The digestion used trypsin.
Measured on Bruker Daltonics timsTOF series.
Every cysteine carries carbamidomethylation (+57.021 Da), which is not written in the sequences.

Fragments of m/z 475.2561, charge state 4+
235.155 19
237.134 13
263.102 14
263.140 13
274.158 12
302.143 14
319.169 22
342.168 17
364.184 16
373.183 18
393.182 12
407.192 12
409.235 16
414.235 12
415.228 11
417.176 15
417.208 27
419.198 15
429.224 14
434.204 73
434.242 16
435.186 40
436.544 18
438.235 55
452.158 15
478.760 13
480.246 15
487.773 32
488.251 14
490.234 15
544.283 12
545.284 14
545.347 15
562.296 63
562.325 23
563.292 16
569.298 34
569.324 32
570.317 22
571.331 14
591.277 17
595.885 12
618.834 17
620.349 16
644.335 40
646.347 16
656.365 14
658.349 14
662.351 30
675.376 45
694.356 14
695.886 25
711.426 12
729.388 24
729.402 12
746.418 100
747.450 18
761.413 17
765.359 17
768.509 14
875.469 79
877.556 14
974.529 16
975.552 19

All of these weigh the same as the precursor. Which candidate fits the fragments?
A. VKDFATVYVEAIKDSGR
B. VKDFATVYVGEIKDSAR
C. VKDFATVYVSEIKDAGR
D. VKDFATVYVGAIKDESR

A. A count of matched b and y ions gives 13 for A, 8 for B, 8 for C and 8 for D.

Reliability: secure
Identified fragments:
m/z 319.169: y3 +SGR
m/z 434.204: y4 +D
m/z 562.296: y5 +K
m/z 675.376: y6 +I
m/z 746.418: y7 +A
m/z 875.469: y8 +E
m/z 438.235: y8++
m/z 974.529: y9 +V
m/z 487.773: y9++
m/z 569.298: y10++ +Y
m/z 618.834: y11++ +V
m/z 662.351: b6
m/z 761.413: b7 +V
m/z 302.143: y3-NH3
m/z 417.176: y4-NH3
m/z 658.349: y6-NH3
m/z 729.388: y7-NH3
m/z 429.224: y8-H2O++
m/z 478.760: y9-H2O++
m/z 544.283: b5-NH3
m/z 644.335: b6-H2O
m/z 263.102: int. DF
m/z 263.140: int. VY
m/z 364.184: int. TVY
m/z 435.186: int. DFAT